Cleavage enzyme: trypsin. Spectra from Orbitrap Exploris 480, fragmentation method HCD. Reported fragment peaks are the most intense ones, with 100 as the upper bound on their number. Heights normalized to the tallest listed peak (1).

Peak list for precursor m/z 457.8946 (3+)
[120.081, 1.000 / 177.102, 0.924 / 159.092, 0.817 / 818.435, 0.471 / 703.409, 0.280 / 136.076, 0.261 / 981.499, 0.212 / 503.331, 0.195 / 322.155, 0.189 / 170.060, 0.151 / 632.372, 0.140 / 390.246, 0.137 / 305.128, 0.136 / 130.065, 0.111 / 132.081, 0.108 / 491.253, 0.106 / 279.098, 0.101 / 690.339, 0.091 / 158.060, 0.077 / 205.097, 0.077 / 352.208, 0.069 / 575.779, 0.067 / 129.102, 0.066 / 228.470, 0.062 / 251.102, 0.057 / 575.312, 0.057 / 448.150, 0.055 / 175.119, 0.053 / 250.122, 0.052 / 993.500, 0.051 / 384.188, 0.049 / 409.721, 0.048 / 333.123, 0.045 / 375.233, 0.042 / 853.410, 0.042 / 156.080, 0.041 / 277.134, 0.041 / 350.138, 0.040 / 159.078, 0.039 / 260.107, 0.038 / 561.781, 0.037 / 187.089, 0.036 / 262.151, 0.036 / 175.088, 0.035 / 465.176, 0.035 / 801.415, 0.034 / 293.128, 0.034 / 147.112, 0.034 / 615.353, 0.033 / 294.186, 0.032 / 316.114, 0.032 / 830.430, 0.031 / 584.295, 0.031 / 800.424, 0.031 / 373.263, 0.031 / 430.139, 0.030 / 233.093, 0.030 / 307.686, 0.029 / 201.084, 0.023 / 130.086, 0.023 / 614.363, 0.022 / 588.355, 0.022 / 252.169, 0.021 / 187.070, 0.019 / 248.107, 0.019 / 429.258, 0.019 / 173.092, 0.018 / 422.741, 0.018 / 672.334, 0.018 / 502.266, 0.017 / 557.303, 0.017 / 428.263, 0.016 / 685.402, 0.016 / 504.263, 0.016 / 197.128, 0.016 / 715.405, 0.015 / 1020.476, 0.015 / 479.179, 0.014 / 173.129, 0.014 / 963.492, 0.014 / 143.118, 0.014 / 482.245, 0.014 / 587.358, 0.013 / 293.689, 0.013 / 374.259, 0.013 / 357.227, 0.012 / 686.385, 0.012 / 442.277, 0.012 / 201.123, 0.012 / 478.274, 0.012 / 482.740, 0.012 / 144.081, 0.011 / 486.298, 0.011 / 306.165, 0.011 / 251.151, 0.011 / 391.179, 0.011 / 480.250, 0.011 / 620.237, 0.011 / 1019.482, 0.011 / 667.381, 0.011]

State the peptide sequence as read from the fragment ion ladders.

The precursor m/z of 457.8946 at charge 3+ translates to a neutral mass of 1370.662 Da.

y series, read from the C-terminus, beginning at water plus a proton (19.018):
y1 147.112: +128.094 = K
y3 390.246: +243.134 = tentatively D + K, or R + S, order unknown
y4 503.331: +113.085 = L/I
y5 632.372: +129.041 = E
y6 703.409: +71.037 = A
y7 818.435: +115.026 = D
y8 981.499: +163.064 = Y
What remains between the final y ion and the whole peptide (MH+)? 390.17 = a gap that this step does not resolve

Beginning at a proton (1.007), read the b ions from the N-terminus:
b2 205.097: +204.090 = tentatively F + G, order unknown
b3 391.179: +186.082 = W

Result: (204.090 Da)WYDAEL(243.134 Da)K, incomplete where a mass is shown. I and L are not distinguished.

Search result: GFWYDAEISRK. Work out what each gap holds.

204.090: GF, 204.090 by calculation
243.134: SR, 243.133 by calculation
Total: 1370.662 Da calculated, 1370.662 Da from the precursor.

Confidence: 99%
Interpreted peaks: 120.08 imm F, 129.10 y_1-H2O, 130.09 y_1-NH3, 136.08 imm Y, 147.11 y_1, 159.08 internal-DA-CO, 159.09 imm W, 173.13 internal-IS-CO, 177.10 a_2, 187.07 internal-DA, 187.09 b_2-H2O, 201.12 internal-IS, 205.10 b_2, 251.10 internal-YD-CO, 252.17 y_4++, 279.10 internal-YD, 307.69 y_5-H2O++, 316.11 internal-DAE, 352.21 y_6++, 357.23 internal-ISR, 390.25 y_3, 391.18 b_3, 409.72 y_7++, 465.18 internal-WYD, 479.18 internal-YDAE, 482.25 y_8-H2O++, 482.74 y_8-NH3++, 491.25 y_8++, 503.33 y_4, 575.78 y_9-NH3++, 584.30 y_9++, 614.36 y_5-H2O, 632.37 y_5, 685.40 y_6-H2O, 686.39 y_6-NH3, 703.41 y_6, 800.42 y_7-H2O, 801.42 y_7-NH3, 818.44 y_7, 963.49 y_8-H2O, 981.50 y_8